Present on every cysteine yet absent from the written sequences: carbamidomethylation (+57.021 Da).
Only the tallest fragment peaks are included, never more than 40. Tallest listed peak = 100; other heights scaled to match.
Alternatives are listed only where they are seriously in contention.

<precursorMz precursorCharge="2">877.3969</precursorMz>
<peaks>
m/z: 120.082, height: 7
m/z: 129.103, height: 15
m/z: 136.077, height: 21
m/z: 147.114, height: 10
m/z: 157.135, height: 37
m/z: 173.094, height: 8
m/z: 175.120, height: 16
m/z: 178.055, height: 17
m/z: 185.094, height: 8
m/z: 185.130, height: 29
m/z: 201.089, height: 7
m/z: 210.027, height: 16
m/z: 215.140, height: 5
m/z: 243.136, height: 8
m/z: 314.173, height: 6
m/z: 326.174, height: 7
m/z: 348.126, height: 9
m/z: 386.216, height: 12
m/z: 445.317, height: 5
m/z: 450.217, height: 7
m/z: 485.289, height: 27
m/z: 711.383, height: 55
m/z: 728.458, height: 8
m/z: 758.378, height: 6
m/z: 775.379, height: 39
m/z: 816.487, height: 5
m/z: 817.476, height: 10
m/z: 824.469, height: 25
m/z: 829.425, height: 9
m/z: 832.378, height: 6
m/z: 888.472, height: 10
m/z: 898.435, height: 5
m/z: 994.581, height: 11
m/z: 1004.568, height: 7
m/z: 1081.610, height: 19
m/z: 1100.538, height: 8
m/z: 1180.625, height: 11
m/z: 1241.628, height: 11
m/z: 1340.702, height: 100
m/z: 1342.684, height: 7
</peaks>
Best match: AEM[Oxidation]TCSGILPIDQM[Oxidation]R, probability 0.90
Chemical formula: C70H120N20O26S3
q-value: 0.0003
Protein's organism: Homo sapiens
Neutral mass: 1752.779 Da
Ions assigned: 175.120 -> y1, 450.217 -> y3, 775.379 -> y6, 888.472 -> y7, 201.089 -> b2, 348.126 -> b3, 386.216 -> y3-CH4SO, 711.383 -> y6-CH4SO, 824.469 -> y7-CH4SO, 994.581 -> y9-CH4SO, 1081.610 -> y10-CH4SO, 1342.684 -> y12-CH4SO, 173.094 -> a2

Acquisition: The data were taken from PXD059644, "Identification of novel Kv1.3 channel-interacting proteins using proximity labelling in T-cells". Sample source (organism): Homo sapiens. Proteins were proteolysed with trypsin. Data acquired on Q Exactive. Fragment peaks have been charge-reduced to 1+ wherever their charge could be determined.